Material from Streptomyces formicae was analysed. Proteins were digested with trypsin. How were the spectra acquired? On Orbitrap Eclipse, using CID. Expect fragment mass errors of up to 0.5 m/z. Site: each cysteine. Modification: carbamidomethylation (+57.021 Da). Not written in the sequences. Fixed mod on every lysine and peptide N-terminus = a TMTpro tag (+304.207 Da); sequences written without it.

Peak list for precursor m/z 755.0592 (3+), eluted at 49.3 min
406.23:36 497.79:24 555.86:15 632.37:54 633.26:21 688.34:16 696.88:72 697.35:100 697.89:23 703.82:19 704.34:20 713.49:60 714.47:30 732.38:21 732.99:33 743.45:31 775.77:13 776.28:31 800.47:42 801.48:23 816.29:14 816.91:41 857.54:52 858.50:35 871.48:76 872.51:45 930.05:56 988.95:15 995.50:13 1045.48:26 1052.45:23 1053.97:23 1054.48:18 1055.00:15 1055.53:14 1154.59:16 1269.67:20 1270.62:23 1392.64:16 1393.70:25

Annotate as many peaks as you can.
697.35  y14++
871.48  b6
713.49  y7
632.37  b3
857.54  y9
872.51  b6 13C
800.47  y8 or b5
816.91  y17++
406.23  b1
858.50  y9 13C
776.28  b13++
714.47  y7 13C
1045.48  b19++
497.79  y10++
732.38  b12++ or y15++
633.26  b3 13C
1269.67  b10
704.34  b11++
1154.59  b9
1392.64  y14
988.95  b18++

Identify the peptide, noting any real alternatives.
- TPEPAAPADDHGSPGTVAIR	99%